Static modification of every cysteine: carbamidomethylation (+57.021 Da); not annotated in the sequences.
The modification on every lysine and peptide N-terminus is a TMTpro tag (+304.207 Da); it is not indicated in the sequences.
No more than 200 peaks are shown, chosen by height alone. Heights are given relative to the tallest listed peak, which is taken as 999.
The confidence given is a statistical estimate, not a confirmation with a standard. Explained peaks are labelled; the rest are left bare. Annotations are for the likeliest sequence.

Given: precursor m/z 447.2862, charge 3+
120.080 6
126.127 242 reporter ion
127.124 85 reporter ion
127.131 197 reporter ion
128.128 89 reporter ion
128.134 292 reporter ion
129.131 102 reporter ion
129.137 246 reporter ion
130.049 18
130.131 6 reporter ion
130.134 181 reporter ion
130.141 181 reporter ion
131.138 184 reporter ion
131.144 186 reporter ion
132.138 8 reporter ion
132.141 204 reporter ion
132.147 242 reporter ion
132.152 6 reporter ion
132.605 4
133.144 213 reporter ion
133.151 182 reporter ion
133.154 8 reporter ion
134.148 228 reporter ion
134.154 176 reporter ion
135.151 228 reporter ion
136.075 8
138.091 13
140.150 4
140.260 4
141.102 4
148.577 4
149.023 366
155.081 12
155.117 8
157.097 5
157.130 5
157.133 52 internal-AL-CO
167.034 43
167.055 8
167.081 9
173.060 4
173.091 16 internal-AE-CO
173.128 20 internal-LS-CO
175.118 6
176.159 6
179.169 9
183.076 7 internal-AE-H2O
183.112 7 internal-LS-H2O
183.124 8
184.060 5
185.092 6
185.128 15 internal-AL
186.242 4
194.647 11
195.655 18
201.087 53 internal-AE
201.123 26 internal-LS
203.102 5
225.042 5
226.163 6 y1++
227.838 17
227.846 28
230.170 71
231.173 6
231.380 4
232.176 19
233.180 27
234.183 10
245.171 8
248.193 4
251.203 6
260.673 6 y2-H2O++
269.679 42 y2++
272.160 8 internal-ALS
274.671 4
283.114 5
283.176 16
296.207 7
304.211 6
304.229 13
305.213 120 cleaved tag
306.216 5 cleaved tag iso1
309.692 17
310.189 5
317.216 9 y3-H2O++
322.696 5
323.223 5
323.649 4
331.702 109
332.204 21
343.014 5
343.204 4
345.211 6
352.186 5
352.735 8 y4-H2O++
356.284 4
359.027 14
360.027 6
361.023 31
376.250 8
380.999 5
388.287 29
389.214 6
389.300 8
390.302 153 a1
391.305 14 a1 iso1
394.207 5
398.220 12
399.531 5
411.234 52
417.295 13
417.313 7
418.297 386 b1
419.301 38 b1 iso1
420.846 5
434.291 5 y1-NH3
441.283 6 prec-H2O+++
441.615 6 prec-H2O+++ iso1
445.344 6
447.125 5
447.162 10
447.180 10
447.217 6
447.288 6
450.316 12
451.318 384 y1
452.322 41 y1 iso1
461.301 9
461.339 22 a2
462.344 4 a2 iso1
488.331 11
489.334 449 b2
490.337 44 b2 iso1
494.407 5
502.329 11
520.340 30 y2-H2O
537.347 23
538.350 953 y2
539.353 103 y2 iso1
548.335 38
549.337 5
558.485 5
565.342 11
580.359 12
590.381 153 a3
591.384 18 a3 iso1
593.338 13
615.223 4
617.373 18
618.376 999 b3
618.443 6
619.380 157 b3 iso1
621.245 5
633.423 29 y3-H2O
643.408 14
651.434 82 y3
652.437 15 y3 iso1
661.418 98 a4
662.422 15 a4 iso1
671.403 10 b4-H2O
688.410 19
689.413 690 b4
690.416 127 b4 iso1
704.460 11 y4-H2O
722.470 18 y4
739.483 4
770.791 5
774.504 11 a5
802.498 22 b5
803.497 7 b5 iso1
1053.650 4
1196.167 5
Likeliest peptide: IAEALSK, probability 99%
Modified residues: only the fixed ones | Formula: C48[13C]14H108N10[15N]4O17 | Monoisotopic mass: 1338.8368 Da | Precursor error: -0.0 ppm | Protein: DNA replication licensing factor MCM5 (MCM5, P33992) | Taxon: Homo sapiens | Neutral mass: 1338.837 Da | Stretches of unproven order: none

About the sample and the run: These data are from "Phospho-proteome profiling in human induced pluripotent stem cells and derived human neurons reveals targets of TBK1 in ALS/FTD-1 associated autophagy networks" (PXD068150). The sample under study is from Homo sapiens. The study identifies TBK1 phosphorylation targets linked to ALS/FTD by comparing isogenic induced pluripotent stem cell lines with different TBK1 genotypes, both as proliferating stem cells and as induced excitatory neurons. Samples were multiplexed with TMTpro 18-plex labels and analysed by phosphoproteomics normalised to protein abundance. Experimental condition: method: TMTpro 18-plex, Orbitrap HCD MS2. Peptides were produced with trypsin as the protease. Fragmentation used: HCD.